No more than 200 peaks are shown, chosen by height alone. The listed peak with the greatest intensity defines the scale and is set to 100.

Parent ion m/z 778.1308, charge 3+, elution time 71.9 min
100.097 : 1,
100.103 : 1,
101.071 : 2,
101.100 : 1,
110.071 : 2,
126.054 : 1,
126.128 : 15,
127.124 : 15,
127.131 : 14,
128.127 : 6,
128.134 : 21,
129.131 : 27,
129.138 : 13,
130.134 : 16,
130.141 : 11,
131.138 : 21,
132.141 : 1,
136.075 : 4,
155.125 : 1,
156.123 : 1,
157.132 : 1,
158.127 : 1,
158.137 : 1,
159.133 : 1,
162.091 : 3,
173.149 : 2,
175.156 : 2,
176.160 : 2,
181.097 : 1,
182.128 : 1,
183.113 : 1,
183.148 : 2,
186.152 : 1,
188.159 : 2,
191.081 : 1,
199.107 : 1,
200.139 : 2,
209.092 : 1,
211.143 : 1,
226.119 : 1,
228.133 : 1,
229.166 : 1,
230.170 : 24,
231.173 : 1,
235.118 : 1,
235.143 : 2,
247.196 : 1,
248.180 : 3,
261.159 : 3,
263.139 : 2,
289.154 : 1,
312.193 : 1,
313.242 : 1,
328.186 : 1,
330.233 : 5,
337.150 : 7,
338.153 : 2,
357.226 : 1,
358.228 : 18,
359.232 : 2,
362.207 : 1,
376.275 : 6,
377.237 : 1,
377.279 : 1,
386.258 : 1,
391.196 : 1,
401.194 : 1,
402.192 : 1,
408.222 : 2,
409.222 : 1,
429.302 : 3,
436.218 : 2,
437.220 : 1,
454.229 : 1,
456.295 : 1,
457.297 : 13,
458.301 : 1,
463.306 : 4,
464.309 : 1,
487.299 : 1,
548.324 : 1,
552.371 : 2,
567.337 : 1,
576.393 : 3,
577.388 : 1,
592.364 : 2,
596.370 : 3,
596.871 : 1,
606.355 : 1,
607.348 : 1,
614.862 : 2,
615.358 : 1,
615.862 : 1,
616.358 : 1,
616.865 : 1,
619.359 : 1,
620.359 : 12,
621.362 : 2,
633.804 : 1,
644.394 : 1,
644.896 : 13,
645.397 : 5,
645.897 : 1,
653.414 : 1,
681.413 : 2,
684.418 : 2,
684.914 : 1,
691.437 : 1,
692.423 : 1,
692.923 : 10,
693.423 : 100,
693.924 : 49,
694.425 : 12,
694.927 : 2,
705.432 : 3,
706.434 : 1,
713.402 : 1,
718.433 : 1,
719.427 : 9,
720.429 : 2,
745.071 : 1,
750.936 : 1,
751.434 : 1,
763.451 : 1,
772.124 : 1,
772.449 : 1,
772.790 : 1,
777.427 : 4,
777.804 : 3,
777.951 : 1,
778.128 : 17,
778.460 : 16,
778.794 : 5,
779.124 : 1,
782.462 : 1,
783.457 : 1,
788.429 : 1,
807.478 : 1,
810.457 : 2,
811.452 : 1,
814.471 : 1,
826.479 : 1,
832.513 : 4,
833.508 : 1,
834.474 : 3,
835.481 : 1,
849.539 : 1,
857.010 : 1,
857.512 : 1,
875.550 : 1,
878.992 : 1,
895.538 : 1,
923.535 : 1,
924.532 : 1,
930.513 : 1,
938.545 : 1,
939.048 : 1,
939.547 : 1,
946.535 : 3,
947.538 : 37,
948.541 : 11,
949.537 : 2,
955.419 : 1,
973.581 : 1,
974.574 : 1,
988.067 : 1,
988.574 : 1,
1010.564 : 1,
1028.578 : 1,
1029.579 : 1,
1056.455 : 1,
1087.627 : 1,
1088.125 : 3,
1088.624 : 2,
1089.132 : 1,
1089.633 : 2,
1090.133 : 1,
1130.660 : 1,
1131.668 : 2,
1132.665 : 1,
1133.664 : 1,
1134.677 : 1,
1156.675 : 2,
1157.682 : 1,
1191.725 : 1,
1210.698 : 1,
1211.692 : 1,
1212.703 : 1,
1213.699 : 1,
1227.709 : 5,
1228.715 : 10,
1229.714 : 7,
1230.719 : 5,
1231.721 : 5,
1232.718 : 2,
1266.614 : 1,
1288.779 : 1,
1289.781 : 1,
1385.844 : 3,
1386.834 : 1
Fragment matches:
y(1)	376.275
y(2)	463.306
y(3)	576.393
y(4)	705.432
y(5)	834.474
y(6)	1191.725
y(6)++	596.370
y(7)	1288.779
y(7)++	644.896
y(8)	1385.844
y(8)++	693.423
y(9)++	750.936
y(10)++	807.478
y(11)++	857.010
y(12)++	938.545
b(1)	358.228
b(2)	457.297
b(3)	620.359
b(4)	719.427
b(5)	832.513
b(6)	947.538
b(10)++	814.471
b(11)++	878.992
y(8)-H2O++	684.418
b(6)-NH3	930.513
a(1)	330.233
a(2)	429.302
a(3)	592.364
a(4)	691.437
p-H2O+++	772.124
p+++	778.128
int VY-CO	235.143
int VY	263.139
int VLD	328.186
int VYV	362.207
int PPK[TMT6plex]	552.371
int PPK[TMT6plex]E	681.413
int PK[TMT6plex]EE	713.402
int PPK[TMT6plex]EE	810.457
int PPK[TMT6plex]EEL	923.535
Q immonium	101.071
Y immonium	136.075
cleaved tag	230.170
reporter ion	126.128
reporter ion	127.124
reporter ion	127.131
reporter ion	128.127
reporter ion	128.134
reporter ion	129.131
reporter ion	129.138
reporter ion	130.134
reporter ion	130.141
reporter ion	131.138
reporter ion isotope	132.141
cleaved tag isotope	231.173
b(1) isotope	359.232
y(1) isotope	377.279
b(2) isotope	458.301
y(2) isotope	464.309
y(6)++ isotope	596.871
b(3) isotope	621.362
y(7)++ isotope	645.397
y(7)++ 2nd isotope	645.897
y(8)-H2O++ isotope	684.914
y(8)++ isotope	693.924
y(8)++ 2nd isotope	694.425
y(8)++ 3rd isotope	694.927
y(4) isotope	706.434
b(4) isotope	720.429
y(9)++ isotope	751.434
p+++ isotope	778.460
p+++ 2nd isotope	778.794
p+++ 3rd isotope	779.124
b(5) isotope	833.508
y(5) isotope	835.481
y(11)++ isotope	857.512
int PPK[TMT6plex]EEL isotope	924.532
y(12)++ isotope	939.048
y(12)++ 2nd isotope	939.547
b(6) isotope	948.541
b(6) 2nd isotope	949.537
y(7) isotope	1289.781
Rank 1: [TMT6plex]-QVYVLDPPK[TMT6plex]EELSK[TMT6plex]
Est. probability: 0.99
Modified residues: a TMT 6/10/11-plex tag on the N-terminus, a TMT 6/10/11-plex tag on K9 and a TMT 6/10/11-plex tag on K14
Calculated mass: 2331.3658 Da
Matched intensity: 78%
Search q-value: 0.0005
Observed mass: 2331.371 Da
Cleavage: one end was not made by the enzyme

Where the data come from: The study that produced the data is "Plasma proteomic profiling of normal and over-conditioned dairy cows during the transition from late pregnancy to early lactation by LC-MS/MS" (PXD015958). Taxonomy: Bos taurus. Sample conditions: strain: Holstein; material: blood plasma. The proteins underwent trypsin digestion. MS instrument: Q Exactive Plus.